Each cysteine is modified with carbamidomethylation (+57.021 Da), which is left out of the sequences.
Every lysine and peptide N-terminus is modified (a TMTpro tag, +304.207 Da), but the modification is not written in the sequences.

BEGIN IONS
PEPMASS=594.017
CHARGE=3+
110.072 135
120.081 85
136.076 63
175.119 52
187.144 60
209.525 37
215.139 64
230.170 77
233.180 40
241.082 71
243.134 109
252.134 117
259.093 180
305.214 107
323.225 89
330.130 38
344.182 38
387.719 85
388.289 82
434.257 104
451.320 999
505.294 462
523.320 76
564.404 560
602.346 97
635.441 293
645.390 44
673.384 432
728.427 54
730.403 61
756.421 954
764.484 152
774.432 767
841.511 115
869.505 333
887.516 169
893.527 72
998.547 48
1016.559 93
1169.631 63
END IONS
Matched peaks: 451.32 -> y1 +K, 564.40 -> y2 +L, 635.44 -> y3 +A, 764.48 -> y4 +E, 893.53 -> y5 +E, 434.26 -> b1 +E, 505.29 -> b2 +A, 602.35 -> b3 +P, 673.38 -> b4 +A, 774.43 -> b5 +T, 887.52 -> b6 +I, 1016.56 -> b7 +E, 756.42 -> b5-H2O, 869.51 -> b6-H2O, 998.55 -> b7-H2O, 645.39 -> a4, 187.14 -> int. TI-CO, 215.14 -> int. TI, 241.08 -> int. EE-H2O, 243.13 -> int. IE, 259.09 -> int. EE, 330.13 -> int. EEA, 344.18 -> int. TIE, 305.21 -> whole tag
Candidate peptides:
* EAPATIEEALK 0.99
PTMs: only the fixed ones
Chemical formula: C67[13C]14H136N14[15N]4O25
Backbone bonds with an ion: 10 of 10
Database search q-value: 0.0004
Protein match: Obscurin-like (LOC103049927, A0A9F5IZZ2)
Position in protein: 178-188
Taxon: Python bivittatus
Neutral mass: 1779.029 Da
Order taken from the database: none

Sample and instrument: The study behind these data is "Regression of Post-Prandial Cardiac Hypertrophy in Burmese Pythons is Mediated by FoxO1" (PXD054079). Source organism: Python bivittatus. Sample details: material: heart ventricle tissue; mixed: pooled feeding timepoints (TMT multiplex). The peptides result from digestion with trypsin. What were the spectra measured on? Q Exactive HF-X. Fragment peaks have been charge-reduced to 1+ wherever their charge could be determined.